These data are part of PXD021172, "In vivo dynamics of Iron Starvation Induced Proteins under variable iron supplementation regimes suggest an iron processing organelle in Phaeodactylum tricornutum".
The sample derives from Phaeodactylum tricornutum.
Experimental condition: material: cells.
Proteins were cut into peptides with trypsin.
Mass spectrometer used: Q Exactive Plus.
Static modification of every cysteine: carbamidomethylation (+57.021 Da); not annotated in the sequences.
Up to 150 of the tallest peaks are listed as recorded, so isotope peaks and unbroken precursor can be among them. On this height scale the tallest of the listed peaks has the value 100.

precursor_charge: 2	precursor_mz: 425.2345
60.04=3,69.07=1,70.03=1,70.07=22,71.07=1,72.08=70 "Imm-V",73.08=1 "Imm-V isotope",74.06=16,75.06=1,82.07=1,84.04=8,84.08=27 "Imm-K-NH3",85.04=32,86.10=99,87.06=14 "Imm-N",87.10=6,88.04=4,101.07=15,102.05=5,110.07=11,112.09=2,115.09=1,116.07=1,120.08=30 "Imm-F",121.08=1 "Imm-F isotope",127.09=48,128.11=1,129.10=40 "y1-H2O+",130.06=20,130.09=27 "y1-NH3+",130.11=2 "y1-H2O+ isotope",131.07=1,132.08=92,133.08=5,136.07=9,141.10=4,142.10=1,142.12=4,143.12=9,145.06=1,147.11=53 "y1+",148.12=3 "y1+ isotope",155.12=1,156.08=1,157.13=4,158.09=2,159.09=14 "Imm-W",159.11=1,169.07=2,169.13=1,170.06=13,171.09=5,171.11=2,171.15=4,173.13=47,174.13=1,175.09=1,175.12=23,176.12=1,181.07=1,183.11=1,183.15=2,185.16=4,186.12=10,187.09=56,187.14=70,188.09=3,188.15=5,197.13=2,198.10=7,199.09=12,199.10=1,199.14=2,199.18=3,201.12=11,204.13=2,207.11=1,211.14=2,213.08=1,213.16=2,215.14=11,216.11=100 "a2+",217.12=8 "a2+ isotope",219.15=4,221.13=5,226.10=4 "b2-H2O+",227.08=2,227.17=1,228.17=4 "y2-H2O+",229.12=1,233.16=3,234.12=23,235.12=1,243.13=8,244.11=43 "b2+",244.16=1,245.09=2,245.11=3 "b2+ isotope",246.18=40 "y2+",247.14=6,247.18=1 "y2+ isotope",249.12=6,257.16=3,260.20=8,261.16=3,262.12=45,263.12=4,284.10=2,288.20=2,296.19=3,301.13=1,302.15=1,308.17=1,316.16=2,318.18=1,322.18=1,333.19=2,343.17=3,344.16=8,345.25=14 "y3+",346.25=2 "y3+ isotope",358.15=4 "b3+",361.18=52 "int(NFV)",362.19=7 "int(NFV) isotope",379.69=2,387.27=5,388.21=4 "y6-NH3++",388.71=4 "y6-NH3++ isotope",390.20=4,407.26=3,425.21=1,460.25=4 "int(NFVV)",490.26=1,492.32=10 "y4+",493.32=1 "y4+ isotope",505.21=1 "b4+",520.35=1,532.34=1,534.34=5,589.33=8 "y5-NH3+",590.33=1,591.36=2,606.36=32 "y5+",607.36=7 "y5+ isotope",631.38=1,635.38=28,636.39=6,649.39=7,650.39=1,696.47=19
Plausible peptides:
1) GWNFVVK: 99%
Modifications: none | Molecular formula: C42H60N10O9 | Backbone bonds with an ion: 5 of 6 | Protein match: NADH dehydrogenase [ubiquinone] iron-sulfur protein 4, mitochondrial (PHATRDRAFT_48767, B7G8A8) | Residues: 227-233 | Taxon: Phaeodactylum tricornutum | Neutral mass: 848.454 Da